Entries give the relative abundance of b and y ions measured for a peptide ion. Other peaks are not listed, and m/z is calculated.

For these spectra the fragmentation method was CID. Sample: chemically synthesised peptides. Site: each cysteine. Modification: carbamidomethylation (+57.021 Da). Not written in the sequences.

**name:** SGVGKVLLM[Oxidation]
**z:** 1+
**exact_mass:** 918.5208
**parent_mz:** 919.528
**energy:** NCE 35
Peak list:
[754.482] 100 [b8]
[641.398] 28 [b7]
[528.314] 22 [b6]
[429.246] 7 [b5]
[676.406] 6 [y6]
[619.385] 2 [y5]
[775.475] 2 [y7]
[491.290] 1 [y4]
[301.151] 1 [b4]
[392.221] 1 [y3]
[279.137] 1 [y2]
[832.496] 1 [y8]

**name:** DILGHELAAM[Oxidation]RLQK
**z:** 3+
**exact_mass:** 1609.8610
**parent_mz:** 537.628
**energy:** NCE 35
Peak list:
[691.882] 100 [y12++]
[635.340] 30 [y11++]
[229.118] 10 [b2]
[732.885] 7 [b13++]
[606.830] 7 [y10++]
[473.779] 4 [y8++]
[342.202] 2 [b3]
[762.429] 2 [y6]
[417.237] 2 [y7++]
[668.856] 2 [b12++]
[381.718] 1 [y6++]
[665.325] 1 [b6]
[612.314] 1 [b11++]
[399.224] 1 [b4]
[778.409] 1 [b7]
[833.466] 1 [y7]
[849.446] 1 [b8]
[946.550] 1 [y8]
[544.357] 1 [y4]
[388.255] 1 [y3]
[425.227] 1 [b8++]
[275.171] 1 [y2]
[346.200] 1 [y5++]
[1075.593] 1 [y9]
[920.484] 1 [b9]
[268.645] 1 [b5++]
[1067.519] 1 [b10]
[333.166] 1 [b6++]
[194.631] 1 [y3++]
[1223.620] 1 [b11]

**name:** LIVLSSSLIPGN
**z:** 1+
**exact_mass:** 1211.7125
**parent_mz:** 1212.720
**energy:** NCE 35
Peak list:
[926.592] 100 [b9]
[813.508] 30 [b8]
[700.424] 5 [b7]
[1080.666] 2 [b11]
[1023.645] 1 [b10]
[526.360] 1 [b5]
[613.392] 1 [b6]
[439.328] 1 [b4]
[887.483] 1 [y9]
[400.219] 1 [y4]
[986.552] 1 [y10]
[774.399] 1 [y8]
[687.367] 1 [y7]
[600.335] 1 [y6]
[513.303] 1 [y5]
[1099.636] 1 [y11]

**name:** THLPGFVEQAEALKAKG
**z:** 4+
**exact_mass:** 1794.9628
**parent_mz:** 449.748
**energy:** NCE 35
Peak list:
[522.788] 100 [y10++]
[376.708] 78 [b7++]
[381.884] 66 [y11+++]
[653.341] 39 [b6]
[572.322] 25 [y11++]
[458.267] 24 [y9++]
[441.229] 18 [b8++]
[394.237] 16 [y8++]
[348.861] 15 [y10+++]
[327.174] 11 [b6++]
[430.907] 10 [y12+++]
[506.272] 9 [b5]
[752.409] 9 [b7]
[505.259] 8 [b9++]
[574.318] 7 [b16+++]
[358.719] 4 [y7++]
[294.197] 3 [y6++]
[587.388] 3 [y6]
[403.266] 3 [y4]
[540.777] 3 [b10++]
[305.847] 2 [y9+++]
[516.350] 2 [y5]
[482.265] 2 [y14+++]
[352.198] 1 [b3]
[645.856] 1 [y12++]
[275.171] 1 [y3]
[716.430] 1 [y7]
[239.114] 1 [b2]
[239.482] 1 [y7+++]
[674.367] 1 [y13++]
[204.134] 1 [y2]
[531.619] 1 [b15+++]
[172.788] 1 [y5+++]
[881.452] 1 [b8]
[565.646] 1 [y16+++]
[605.299] 1 [b11++]
[787.467] 1 [y8]
[225.129] 1 [b4++]
[697.359] 1 [b13++]
[202.137] 1 [y4++]
[263.161] 1 [y8+++]
[761.407] 1 [b14++]
[196.467] 1 [y6+++]
[138.089] 1 [y3++]
[253.640] 1 [b5++]
[449.914] 1 [y13+++]
[779.435] 1 [y15++]
[1009.510] 1 [b9]

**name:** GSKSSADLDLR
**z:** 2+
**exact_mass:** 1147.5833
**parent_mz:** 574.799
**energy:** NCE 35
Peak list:
[288.203] 100 [y2]
[861.395] 84 [b9]
[876.442] 66 [y8]
[789.410] 33 [y7]
[502.772] 23 [y9++]
[516.314] 18 [y4]
[702.378] 15 [y6]
[633.284] 14 [b7]
[631.341] 11 [y5]
[360.188] 7 [b4]
[518.257] 5 [b6]
[273.156] 5 [b3]
[546.288] 4 [y10++]
[403.230] 4 [y3]
[447.220] 3 [b5]
[175.119] 3 [y1]
[746.368] 3 [b8]
[974.479] 2 [b10]
[1004.537] 1 [y9]
[487.743] 1 [b10++]
[373.688] 1 [b8++]
[431.201] 1 [b9++]
[438.725] 1 [y8++]
[395.209] 1 [y7++]
[224.114] 1 [b5++]
[316.174] 1 [y5++]
[317.146] 1 [b7++]

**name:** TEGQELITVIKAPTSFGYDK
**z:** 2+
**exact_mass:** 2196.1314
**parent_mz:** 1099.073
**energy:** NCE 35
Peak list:
[985.463] 100 [y9]
[1226.642] 83 [y11]
[914.425] 80 [y8]
[1426.758] 68 [y13]
[1113.557] 50 [y10]
[1283.721] 30 [b12]
[984.028] 22 [y18++]
[971.504] 21 [b9]
[1325.710] 20 [y12]
[1539.842] 19 [y14]
[968.507] 13 [b18++]
[771.388] 12 [b7]
[1026.020] 11 [b19++]
[770.424] 11 [y14++]
[482.225] 10 [y4]
[872.436] 9 [b8]
[658.304] 9 [b6]
[826.967] 9 [y15++]
[955.517] 8 [y17++]
[1652.926] 8 [y15]
[629.293] 7 [y5]
[557.282] 7 [y10++]
[716.325] 7 [y6]
[1084.589] 7 [b10]
[545.220] 6 [b5]
[642.364] 5 [b12++]
[858.464] 4 [b16++]
[741.414] 4 [b14++]
[1481.821] 4 [b14]
[817.373] 3 [y7]
[1212.683] 3 [b11]
[1048.549] 3 [y19++]
[425.203] 3 [y3]
[1568.853] 2 [b15]
[663.359] 2 [y12++]
[416.178] 2 [b4]
[713.882] 2 [y13++]
[1380.773] 2 [b13]
[1715.921] 2 [b16]
[1781.968] 1 [y16]
[1936.006] 1 [b18]

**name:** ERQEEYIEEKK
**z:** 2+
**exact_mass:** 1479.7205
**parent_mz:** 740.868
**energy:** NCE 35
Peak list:
[1206.527] 100 [b9]
[676.346] 97 [y10++]
[1077.485] 73 [b8]
[948.442] 45 [b7]
[1334.622] 41 [b10]
[672.295] 25 [b5]
[667.815] 21 [b10++]
[835.358] 20 [b6]
[275.208] 15 [y2]
[404.250] 15 [y3]
[809.440] 15 [y6]
[543.252] 13 [b4]
[938.483] 12 [y7]
[533.293] 10 [y4]
[646.377] 6 [y5]
[1195.584] 4 [y9]
[405.224] 4 [y6++]
[286.151] 3 [b2]
[534.266] 3 [y8++]
[414.210] 2 [b3]
[474.725] 2 [b7++]
[1067.526] 2 [y8]
[603.767] 2 [b9++]
[469.745] 1 [y7++]

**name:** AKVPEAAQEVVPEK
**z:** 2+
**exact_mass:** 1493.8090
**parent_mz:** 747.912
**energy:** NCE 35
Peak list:
[1196.616] 100 [y11]
[1122.615] 38 [b11]
[373.208] 24 [y3]
[648.346] 23 [y12++]
[598.812] 17 [y11++]
[299.208] 15 [b3]
[1295.684] 13 [y12]
[1023.547] 6 [b10]
[472.277] 6 [y4]
[899.483] 4 [y8]
[970.520] 4 [y9]
[571.345] 3 [y5]
[596.340] 3 [b6]
[828.446] 3 [y7]
[924.479] 2 [b9]
[700.388] 2 [y6]
[667.377] 2 [b7]
[1099.563] 2 [y10]
[1348.711] 2 [b13]
[712.393] 2 [y13++]
[525.303] 1 [b5]
[795.436] 1 [b8]
[674.859] 1 [b13++]
[276.155] 1 [y2]
[610.338] 1 [b12++]
[561.811] 1 [b11++]
[396.261] 1 [b4]
[1219.668] 1 [b12]
[512.277] 1 [b10++]
[450.245] 1 [y8++]
[398.222] 1 [b8++]
[414.727] 1 [y7++]
[334.192] 1 [b7++]

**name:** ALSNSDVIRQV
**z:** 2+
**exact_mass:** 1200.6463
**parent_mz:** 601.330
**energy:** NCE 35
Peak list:
[402.246] 100 [y3]
[542.791] 67 [b10++]
[515.330] 40 [y4]
[956.516] 37 [b9]
[800.415] 34 [b8]
[509.270] 33 [y9++]
[1017.532] 17 [y9]
[687.331] 16 [b7]
[729.425] 15 [y6]
[614.398] 12 [y5]
[816.457] 12 [y7]
[246.145] 10 [y2]
[930.500] 8 [y8]
[588.262] 5 [b6]
[473.235] 5 [b5]
[478.762] 5 [b9++]
[565.812] 4 [y10++]
[185.128] 4 [b2]
[272.160] 4 [b3]
[386.203] 3 [b4]
[1084.575] 3 [b10]
[408.732] 1 [y7++]
[365.216] 1 [y6++]

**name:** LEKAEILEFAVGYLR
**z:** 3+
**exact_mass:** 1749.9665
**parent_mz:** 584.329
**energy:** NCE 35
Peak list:
[508.288] 100 [y4]
[622.350] 66 [b11++]
[607.356] 48 [y5]
[572.816] 27 [b10++]
[650.861] 27 [b12++]
[451.266] 26 [y3]
[537.297] 21 [b9++]
[678.393] 17 [y6]
[825.462] 9 [y7]
[413.235] 8 [y7++]
[788.935] 8 [b14++]
[926.519] 8 [b8]
[732.393] 7 [b13++]
[684.393] 7 [b6]
[797.477] 5 [b7]
[463.763] 5 [b8++]
[288.203] 4 [y2]
[442.266] 4 [b4]
[1144.625] 4 [b10]
[304.182] 3 [y5++]
[477.756] 3 [y8++]
[571.309] 3 [b5]
[954.504] 3 [y8]
[754.927] 3 [y13++]
[371.229] 3 [b3]
[399.242] 2 [b7++]
[243.134] 2 [b2]
[1073.588] 2 [b9]
[534.298] 2 [y9++]
[339.700] 2 [y6++]
[175.119] 1 [y1]
[819.448] 1 [y14++]
[655.361] 1 [y11++]
[342.700] 1 [b6++]
[226.137] 1 [y3++]
[1463.778] 1 [b13]
[1067.588] 1 [y9]
[186.118] 1 [b3++]
[286.158] 1 [b5++]
[254.648] 1 [y4++]
[1243.693] 1 [b11]

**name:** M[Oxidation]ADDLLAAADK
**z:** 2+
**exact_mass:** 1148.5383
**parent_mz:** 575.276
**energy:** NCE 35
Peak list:
[475.251] 100 [y5]
[562.218] 92 [b5]
[931.473] 84 [y9]
[675.302] 69 [b6]
[588.335] 62 [y6]
[404.214] 56 [y4]
[816.446] 48 [y8]
[746.339] 43 [b7]
[701.419] 39 [y7]
[449.134] 35 [b4]
[333.177] 33 [y3]
[817.376] 31 [b8]
[262.140] 28 [y2]
[1002.510] 28 [y10]
[1003.440] 28 [b10]
[219.080] 27 [b2]
[888.413] 24 [b9]
[334.107] 20 [b3]
[466.240] 14 [y9++]
[351.213] 4 [y7++]
[294.671] 2 [y6++]
[238.129] 1 [y5++]

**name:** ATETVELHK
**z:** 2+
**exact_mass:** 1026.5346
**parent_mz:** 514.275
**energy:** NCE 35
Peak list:
[726.414] 100 [y6]
[855.457] 73 [y7]
[478.756] 67 [y8++]
[428.232] 56 [y7++]
[625.367] 44 [y5]
[526.298] 41 [y4]
[284.172] 35 [y2]
[881.436] 29 [b8]
[397.256] 21 [y3]
[173.092] 18 [b2]
[403.182] 10 [b4]
[631.293] 5 [b6]
[502.251] 5 [b5]
[441.222] 3 [b8++]
[744.377] 3 [b7]
[363.711] 3 [y6++]
[302.135] 3 [b3]
[147.113] 2 [y1]
[956.505] 1 [y8]
[313.187] 1 [y5++]

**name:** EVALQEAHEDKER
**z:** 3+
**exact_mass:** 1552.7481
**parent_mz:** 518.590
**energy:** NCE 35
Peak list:
[663.326] 100 [y11++]
[442.715] 52 [y7++]
[507.236] 39 [y8++]
[571.265] 33 [y9++]
[627.807] 27 [y10++]
[407.196] 6 [y6++]
[229.118] 4 [b2]
[274.145] 3 [y4++]
[690.326] 3 [b12++]
[175.119] 3 [y1]
[504.243] 2 [b9++]
[300.155] 2 [b3]
[338.667] 2 [y5++]
[216.632] 2 [y3++]
[413.239] 2 [b4]
[712.860] 1 [y12++]
[432.257] 1 [y3]
[670.341] 1 [b6]
[741.378] 1 [b7]
[1122.506] 1 [b10]
[304.162] 1 [y2]
[547.283] 1 [y4]
[541.298] 1 [b5]
[439.722] 1 [b8++]
[1013.465] 1 [y8]